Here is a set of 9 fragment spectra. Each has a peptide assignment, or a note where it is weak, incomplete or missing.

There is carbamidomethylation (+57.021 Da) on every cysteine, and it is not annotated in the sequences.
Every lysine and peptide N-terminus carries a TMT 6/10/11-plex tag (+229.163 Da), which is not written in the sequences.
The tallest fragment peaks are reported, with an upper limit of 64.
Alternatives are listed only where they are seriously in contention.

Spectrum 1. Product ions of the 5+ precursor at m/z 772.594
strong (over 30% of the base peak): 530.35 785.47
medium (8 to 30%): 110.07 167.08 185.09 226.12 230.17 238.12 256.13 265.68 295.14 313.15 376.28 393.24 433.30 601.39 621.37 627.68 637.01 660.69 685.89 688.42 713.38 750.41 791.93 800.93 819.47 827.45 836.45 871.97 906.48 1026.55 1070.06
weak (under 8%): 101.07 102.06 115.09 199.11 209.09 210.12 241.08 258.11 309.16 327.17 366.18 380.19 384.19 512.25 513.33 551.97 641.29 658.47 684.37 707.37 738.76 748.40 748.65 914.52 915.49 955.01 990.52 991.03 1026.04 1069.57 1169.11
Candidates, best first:
1. AKPAAQSEEETAAS[+79.9663]PAASPTPQSAQEPSAPGK | 98%
Chemical formula: C153[13C]12H268N40[15N]3O60P; Taxon: Rattus norvegicus; Observed mass: 3857.934 Da
Matched peaks: 530.35 is y3, 785.47 is y6, 906.48 is b14-H3PO4(2+), 800.93 is b11(2+), 265.68 is y3(2+), 836.45 is b12(2+), 750.41 is b10(2+), 226.12 is internal-PQ, 393.24 is y6(2+), 238.12 is internal-ASP-H2O, 685.89 is b9(2+), 433.30 is y2, 167.08 is internal-SP-H2O, 791.93 is b11-H2O(2+), 621.37 is b8(2+), 713.38 is y12(2+), 230.17 is tag ion, 376.28 is y1, 688.42 is y5, 827.45 is b12-H2O(2+), 871.97 is b13(2+), 313.15 is internal-PQS, 1026.55 is b17-H3PO4(2+)+i, 256.13 is internal-ASP, 295.14 is internal-PQS-H2O, 601.39 is y4, 1070.06 is b18-H3PO4(2+)+i, 185.09 is internal-SP, 641.29 is internal-PQSAQE, 512.25 is internal-PQSAQ, 309.16 is internal-TPQ-H2O, 513.33 is b6(2+), 258.11 is internal-QE, 991.03 is b16-H3PO4(2+)+i, 101.07 is immonium Q, 914.52 is y7, 990.52 is b16-H3PO4(2+), 199.11 is internal-PT, 658.47 is b2, 1069.57 is b18-H3PO4(2+), 102.06 is immonium E, 1026.04 is b17-H3PO4(2+), 384.19 is internal-PQSA, 955.01 is b15-H3PO4(2+), 327.17 is internal-TPQ

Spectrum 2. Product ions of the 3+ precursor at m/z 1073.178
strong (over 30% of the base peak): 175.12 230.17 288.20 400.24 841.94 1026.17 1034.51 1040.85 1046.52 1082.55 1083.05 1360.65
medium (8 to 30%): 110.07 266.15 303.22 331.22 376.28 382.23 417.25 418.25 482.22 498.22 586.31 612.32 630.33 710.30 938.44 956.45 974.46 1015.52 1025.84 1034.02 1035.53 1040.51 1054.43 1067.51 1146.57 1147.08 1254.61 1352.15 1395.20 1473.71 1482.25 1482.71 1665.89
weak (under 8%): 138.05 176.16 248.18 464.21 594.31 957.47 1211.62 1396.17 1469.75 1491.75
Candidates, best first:
1. TS[+79.9663]PDSEQPPASEPVWERPWSVEEIR | 98%
Chemical formula: C136[13C]4H211N35[15N]O49P; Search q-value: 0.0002; Observed mass: 3216.512 Da
Matched peaks: 400.24 is b2-H3PO4, 288.20 is y2, 1040.85 is prec-H3PO4(3+)+i, 1083.05 is y18(2+)+i, 230.17 is tag ion, 175.12 is y1, 841.94 is y13(2+), 1082.55 is y18(2+), 1360.65 is y23(2+), 1040.51 is prec-H3PO4(3+), 1254.61 is y21(2+), 1015.52 is y8, 498.22 is b2, 331.22 is b1, 1054.43 is b7, 710.30 is b4, 1147.08 is y19(2+)+i, 956.45 is b7-H3PO4, 417.25 is y3, 586.31 is y9(2+), 1034.02 is y17(2+), 612.32 is b4-H3PO4, 266.15 is internal-PPA, 482.22 is internal-PPASE, 1352.15 is b22-H3PO4(2+), 1146.57 is y19(2+), 303.22 is a1

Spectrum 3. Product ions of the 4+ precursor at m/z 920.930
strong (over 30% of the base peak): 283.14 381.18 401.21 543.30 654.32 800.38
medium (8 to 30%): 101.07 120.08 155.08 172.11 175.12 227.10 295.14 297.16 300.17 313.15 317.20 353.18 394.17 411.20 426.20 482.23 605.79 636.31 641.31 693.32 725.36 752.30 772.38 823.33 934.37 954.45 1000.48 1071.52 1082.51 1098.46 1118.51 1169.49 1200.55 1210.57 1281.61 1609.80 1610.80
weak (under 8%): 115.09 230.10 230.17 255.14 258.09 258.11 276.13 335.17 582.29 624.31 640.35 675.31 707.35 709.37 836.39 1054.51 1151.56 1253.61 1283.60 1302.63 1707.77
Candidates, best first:
1. SPEPCPGQQAPGPEPSQPAQELAFQAPSS[+79.9663]PER | 75%
2. SPEPCPGQQAPGPEPSQPAQELAFQAPS[+79.9663]SPER | 10%
Taxon: Rattus norvegicus; Observed mass: 3679.691 Da
Matched peaks for the first candidate: 800.38 is b5, 543.30 is b3, 283.14 is internal-PGQ, 381.18 is internal-PGPE, 401.21 is y3, 654.32 is y6-H3PO4, 752.30 is y6, 411.20 is internal-PGQQ, 1281.61 is b10, 772.38 is a5, 725.36 is y7-H3PO4, 1082.51 is b8, 1200.55 is y22(2+), 101.07 is immonium Q, 823.33 is y7, 175.12 is y1, 426.20 is internal-PAQE, 155.08 is internal-PG, 1210.57 is b9, 482.23 is internal-PGQQA, 954.45 is b7, 317.20 is b1, 120.08 is immonium F, 297.16 is internal-QAP, 227.10 is internal-PE, 313.15 is internal-PSQ, 1098.46 is y9, 1610.80 is y15-H3PO4+i, 934.37 is y8-NH3, 1000.48 is y9-H3PO4, 1071.52 is y10-H3PO4, 1609.80 is y15-H3PO4, 1169.49 is y10, 295.14 is internal-PSQ-H2O, 258.09 is internal-PC, 230.17 is tag ion, 276.13 is internal-FQ, 1151.56 is y22-H3PO4(2+), 640.35 is b4, 230.10 is internal-PC-CO, 258.11 is internal-QE, 1054.51 is a8, 1707.77 is y15, 1253.61 is a10

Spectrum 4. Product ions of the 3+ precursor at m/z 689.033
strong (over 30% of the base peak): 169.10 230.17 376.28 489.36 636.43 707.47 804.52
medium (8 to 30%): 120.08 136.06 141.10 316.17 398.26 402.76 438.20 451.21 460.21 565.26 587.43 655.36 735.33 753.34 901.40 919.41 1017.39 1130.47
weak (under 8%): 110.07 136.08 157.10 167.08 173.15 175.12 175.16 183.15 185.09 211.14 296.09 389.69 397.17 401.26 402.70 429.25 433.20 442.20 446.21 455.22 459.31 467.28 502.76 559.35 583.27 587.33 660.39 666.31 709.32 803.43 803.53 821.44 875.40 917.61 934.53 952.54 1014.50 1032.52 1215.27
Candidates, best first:
1. S[+79.9663]VSTS[+79.9663]PSILPAFLK | 65%
2. S[+79.9663]VST[+79.9663]SPSILPAFLK | 15%
3. S[+79.9663]VS[+79.9663]TSPSILPAFLK | 15%
Taxon: Rattus norvegicus; Observed mass: 2064.077 Da
Matched peaks for the first candidate: 804.52 is y5, 376.28 is y1, 636.43 is y3, 489.36 is y2, 169.10 is internal-PA, 230.17 is tag ion, 707.47 is y4, 120.08 is immonium F, 141.10 is internal-PA-CO, 398.26 is b2-H3PO4, 1017.39 is b7-H2O, 753.34 is b5-H3PO4, 316.17 is internal-PAF, 565.26 is b3-H2O, 402.76 is y5(2+), 1130.47 is b8-H2O, 666.31 is b4-H2O, 167.08 is internal-PS-H2O, 183.15 is internal-LP-CO, 397.17 is b1, 583.27 is b3, 211.14 is internal-LP, 185.09 is internal-PS, 429.25 is internal-LPAF, 157.10 is internal-PS-CO

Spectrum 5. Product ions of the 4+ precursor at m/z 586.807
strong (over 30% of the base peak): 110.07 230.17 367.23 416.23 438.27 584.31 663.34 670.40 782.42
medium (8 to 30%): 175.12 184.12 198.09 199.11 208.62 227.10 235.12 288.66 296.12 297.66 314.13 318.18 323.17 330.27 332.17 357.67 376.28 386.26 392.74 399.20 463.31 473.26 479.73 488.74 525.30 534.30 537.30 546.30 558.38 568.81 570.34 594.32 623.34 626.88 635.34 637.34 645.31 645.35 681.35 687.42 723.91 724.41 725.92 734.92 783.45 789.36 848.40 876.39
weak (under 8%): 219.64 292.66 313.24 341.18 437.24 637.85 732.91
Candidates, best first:
1. HASS[+79.9663]SPESLKPTPAPGSR | 60%
2. HASSS[+79.9663]PESLKPTPAPGSR | 35%
3. HAS[+79.9663]SSPESLKPTPAPGSR | 5%
Taxon: Rattus norvegicus; Observed mass: 2343.199 Da
Matched peaks for the first candidate: 230.17 is tag ion, 782.42 is y8, 584.31 is y6, 110.07 is immonium H, 438.27 is b2, 416.23 is y4, 367.23 is b1, 670.40 is y11(2+), 558.38 is internal-SLK, 323.17 is internal-PAPG, 570.34 is y9(2+), 199.11 is internal-PT, 783.45 is y13(2+), 734.92 is y12(2+), 681.35 is b5-H3PO4, 399.20 is y4-NH3, 227.10 is internal-PE, 175.12 is y1, 626.88 is y10(2+), 594.32 is b4-H3PO4, 687.42 is internal-ESLK, 525.30 is b3, 725.92 is y12-H2O(2+), 208.62 is y4(2+), 314.13 is internal-SPE, 184.12 is b1(2+), 296.12 is internal-SPE-H2O, 297.66 is b4-H3PO4(2+), 292.66 is y6(2+), 219.64 is b2(2+), 732.91 is b10-H3PO4(2+), 341.18 is b5-H3PO4(2+)

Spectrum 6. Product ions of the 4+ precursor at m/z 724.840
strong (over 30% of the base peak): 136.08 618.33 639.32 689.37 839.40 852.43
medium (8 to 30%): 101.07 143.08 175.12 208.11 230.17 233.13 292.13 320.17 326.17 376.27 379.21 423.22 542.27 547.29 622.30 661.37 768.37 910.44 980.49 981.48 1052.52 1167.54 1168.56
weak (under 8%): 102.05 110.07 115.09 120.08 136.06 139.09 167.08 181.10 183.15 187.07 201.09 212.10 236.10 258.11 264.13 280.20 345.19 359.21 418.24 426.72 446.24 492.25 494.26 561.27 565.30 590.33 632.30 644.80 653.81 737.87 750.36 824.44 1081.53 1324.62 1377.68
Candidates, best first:
1. ESTAAYQTSSS[+79.9663]PPIDAAAAEPYGFR | 70%
2. ESTAAYQTSS[+79.9663]SPPIDAAAAEPYGFR | 15%
3. ESTAAYQTS[+79.9663]SSPPIDAAAAEPYGFR | 10%
Taxon: Rattus norvegicus; Observed mass: 2895.331 Da
Matched peaks for the first candidate: 689.37 is b5, 136.08 is immonium Y, 639.32 is y5, 618.33 is b4, 852.43 is b6, 839.40 is y7, 910.44 is y8, 768.37 is y6, 981.48 is y9, 423.22 is internal-PPID, 175.12 is y1, 547.29 is b3, 1167.54 is y11, 101.07 is immonium Q, 230.17 is tag ion, 980.49 is b7, 320.17 is y5(2+), 292.13 is internal-YQ, 143.08 is internal-AA, 622.30 is y5-NH3, 542.27 is y4, 661.37 is a5, 379.21 is y3, 1052.52 is y10, 326.17 is internal-PID, 1377.68 is y13, 102.05 is immonium E, 120.08 is immonium F, 264.13 is internal-YQ-CO, 737.87 is y14(2+), 446.24 is b2, 1081.53 is b8, 115.09 is internal-AA-CO, 824.44 is a6, 201.09 is internal-AE, 750.36 is y6-H2O, 187.07 is internal-DA, 590.33 is a4, 1324.62 is b11-H3PO4, 632.30 is y12-NH3(2+), 565.30 is internal-PPIDAA, 494.26 is internal-PPIDA, 258.11 is internal-DAA, 359.21 is b1

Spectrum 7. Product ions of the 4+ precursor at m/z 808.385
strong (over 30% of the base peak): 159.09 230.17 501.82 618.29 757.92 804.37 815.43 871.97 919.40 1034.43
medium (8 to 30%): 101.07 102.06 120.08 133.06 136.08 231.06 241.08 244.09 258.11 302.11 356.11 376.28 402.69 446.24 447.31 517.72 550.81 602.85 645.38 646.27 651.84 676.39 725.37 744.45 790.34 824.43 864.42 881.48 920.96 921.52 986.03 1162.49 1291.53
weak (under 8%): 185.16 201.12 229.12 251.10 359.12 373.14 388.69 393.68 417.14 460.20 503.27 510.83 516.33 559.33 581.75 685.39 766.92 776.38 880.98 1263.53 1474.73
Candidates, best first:
1. TDGDWDDQEVLDYFSDKES[+79.9663]AK | 99%
Chemical formula: C130[13C]12H212N28[15N]3O52P; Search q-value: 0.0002; Observed mass: 3229.511 Da
Matched peaks: 618.29 is b4, 871.97 is y11-H3PO4(2+), 919.40 is b6, 815.43 is y10-H3PO4(2+), 1034.43 is b7, 159.09 is immonium W, 757.92 is y9-H3PO4(2+), 230.17 is tag ion, 804.37 is b5, 501.82 is y5-H3PO4(2+), 676.39 is y8-H3PO4(2+), 1291.53 is b9, 602.85 is y7-H3PO4(2+), 136.08 is immonium Y, 1162.49 is b8, 244.09 is internal-DQ, 376.28 is y1, 447.31 is y2, 446.24 is b2, 231.06 is internal-DD, 258.11 is internal-QE, 920.96 is y11(2+), 864.42 is y10(2+), 645.38 is y4-H3PO4, 550.81 is y5(2+), 302.11 is internal-DW, 651.84 is y7(2+), 101.07 is immonium Q, 986.03 is y13-H3PO4(2+), 120.08 is immonium F, 725.37 is y8(2+), 102.06 is immonium E, 373.14 is internal-DQE, 516.33 is y3-H3PO4, 503.27 is b3, 229.12 is internal-EV, 1263.53 is a9, 417.14 is internal-DWD, 559.33 is y6-H3PO4(2+), 201.12 is internal-EV-CO, 359.12 is internal-DDQ, 776.38 is a5

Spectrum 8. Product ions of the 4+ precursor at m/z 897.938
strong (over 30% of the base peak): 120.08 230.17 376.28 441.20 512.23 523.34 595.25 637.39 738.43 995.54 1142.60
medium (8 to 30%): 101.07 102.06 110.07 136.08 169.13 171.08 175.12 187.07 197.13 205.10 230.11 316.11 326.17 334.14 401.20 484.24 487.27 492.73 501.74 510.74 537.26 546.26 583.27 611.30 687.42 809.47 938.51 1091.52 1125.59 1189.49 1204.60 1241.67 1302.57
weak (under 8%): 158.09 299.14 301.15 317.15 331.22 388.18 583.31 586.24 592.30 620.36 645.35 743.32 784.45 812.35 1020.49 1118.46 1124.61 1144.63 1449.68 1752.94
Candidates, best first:
1. TS[+79.9663]STGSSSNALFSTQAPVEDAVFGEATNFK | 45%
2. TSS[+79.9663]TGSSSNALFSTQAPVEDAVFGEATNFK | 40%
3. TSST[+79.9663]GSSSNALFSTQAPVEDAVFGEATNFK | 10%
Taxon: Rattus norvegicus; Observed mass: 3587.723 Da
Matched peaks for the first candidate: 120.08 is immonium F, 376.28 is y1, 1142.60 is y8, 738.43 is y4, 995.54 is y7, 230.17 is tag ion, 523.34 is y2, 441.20 is internal-PVED, 637.39 is y3, 512.23 is internal-PVEDA, 809.47 is y5, 169.13 is internal-PV-CO, 326.17 is internal-PVE, 1189.49 is b10, 197.13 is internal-PV, 611.30 is internal-PVEDAV, 1302.57 is b11, 938.51 is y6, 1204.60 is b11-H3PO4, 102.06 is immonium E, 230.11 is internal-TQ, 1241.67 is y9, 101.07 is immonium Q, 487.27 is b3-H3PO4, 316.11 is internal-EDA, 1091.52 is b10-H3PO4, 1125.59 is y8-NH3, 205.10 is internal-FG, 187.07 is internal-DA, 334.14 is internal-FGE, 620.36 is y3-NH3, 1118.46 is b9, 317.15 is internal-STQ, 301.15 is internal-TQA, 743.32 is b5, 299.14 is internal-STQ-H2O, 388.18 is internal-STQA, 645.35 is b5-H3PO4, 331.22 is b1

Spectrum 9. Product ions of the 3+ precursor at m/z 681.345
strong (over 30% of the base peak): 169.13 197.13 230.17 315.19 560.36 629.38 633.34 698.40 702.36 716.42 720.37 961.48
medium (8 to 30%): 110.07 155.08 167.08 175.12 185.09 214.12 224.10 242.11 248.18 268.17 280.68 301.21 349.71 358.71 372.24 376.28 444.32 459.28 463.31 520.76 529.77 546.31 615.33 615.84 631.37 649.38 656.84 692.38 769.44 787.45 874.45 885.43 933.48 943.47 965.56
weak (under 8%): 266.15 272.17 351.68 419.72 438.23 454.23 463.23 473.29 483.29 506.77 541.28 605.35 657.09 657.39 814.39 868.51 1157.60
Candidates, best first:
1. AASSSSPGSPVASS[+79.9663]PSK | 98%
Chemical formula: C77[13C]8H143N20[15N]2O33P; Taxon: Rattus norvegicus; Observed mass: 2041.013 Da
Matched peaks: 720.37 is b6, 560.36 is y3, 169.13 is internal-PV-CO, 961.48 is b9, 315.19 is y4-H3PO4(2+), 230.17 is tag ion, 633.34 is b5, 702.36 is b6-H2O, 197.13 is internal-PV, 629.38 is y4-H3PO4, 716.42 is y5-H3PO4, 463.31 is y2, 376.28 is y1, 933.48 is a9, 268.17 is internal-PVA, 242.11 is internal-SPG, 692.38 is a6, 874.45 is b8, 546.31 is b4, 280.68 is y3(2+), 943.47 is b9-H2O, 358.71 is y5-H3PO4(2+), 155.08 is internal-PG, 224.10 is internal-SPG-H2O, 459.28 is b3, 615.33 is b5-H2O, 787.45 is y6-H3PO4, 372.24 is b2, 185.09 is internal-SP, 301.21 is b1, 167.08 is internal-SP-H2O, 885.43 is y6, 605.35 is a5, 1157.60 is b11, 814.39 is y5, 272.17 is y3-NH3(2+), 438.23 is internal-PGSPV, 541.28 is y8(2+)

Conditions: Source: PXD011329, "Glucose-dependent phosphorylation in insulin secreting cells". Material from Rattus norvegicus was analysed. Enzyme used for proteolysis: trypsin. These spectra were measured on LTQ Orbitrap Elite.